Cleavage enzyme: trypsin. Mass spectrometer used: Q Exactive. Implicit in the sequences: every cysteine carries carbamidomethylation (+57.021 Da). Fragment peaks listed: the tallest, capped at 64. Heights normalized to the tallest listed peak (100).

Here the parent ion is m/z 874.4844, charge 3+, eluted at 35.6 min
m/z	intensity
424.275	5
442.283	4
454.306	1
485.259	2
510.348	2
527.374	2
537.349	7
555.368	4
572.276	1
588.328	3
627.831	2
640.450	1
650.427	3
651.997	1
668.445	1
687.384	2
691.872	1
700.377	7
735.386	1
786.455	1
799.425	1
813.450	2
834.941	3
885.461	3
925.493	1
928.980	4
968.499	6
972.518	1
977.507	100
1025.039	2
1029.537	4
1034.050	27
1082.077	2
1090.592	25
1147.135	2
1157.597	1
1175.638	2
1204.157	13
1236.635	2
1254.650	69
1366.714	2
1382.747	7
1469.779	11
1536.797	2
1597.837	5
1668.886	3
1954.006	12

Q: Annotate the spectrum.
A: {"687.384": "y7", "786.455": "y8 +V", "972.518": "y10 +GE", "1029.537": "y11 +G", "1157.597": "y12 +Q", "1254.650": "y13 +P", "627.831": "y13²⁺", "1382.747": "y14 +K", "691.872": "y14²⁺", "1469.779": "y15 +S", "735.386": "y15²⁺", "1597.837": "y16 +Q", "799.425": "y16²⁺", "1668.886": "y17 +A", "834.941": "y17²⁺", "885.461": "y18²⁺ +T", "928.980": "y19²⁺ +S", "1954.006": "y20 +P", "977.507": "y20²⁺", "1034.050": "y21²⁺ +L", "1090.592": "y22²⁺ +L", "1147.135": "y23²⁺ +I", "1175.638": "y24²⁺ +G", "1204.157": "y25²⁺ +G", "1236.635": "y13-H2O", "968.499": "y20-H2O²⁺", "1025.039": "y21-H2O²⁺", "1082.077": "y22-NH3²⁺", "650.427": "b7-H2O"}

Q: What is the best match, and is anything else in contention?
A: TLGGILLPSTAQSKPQGGEVVAVGEGR (secure, 99%)

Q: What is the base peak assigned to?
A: The signal at m/z 977.507 corresponds to y20²⁺, namely the last 20 residues (PSTAQSKPQGGEVVAVGEGR), charge 2+.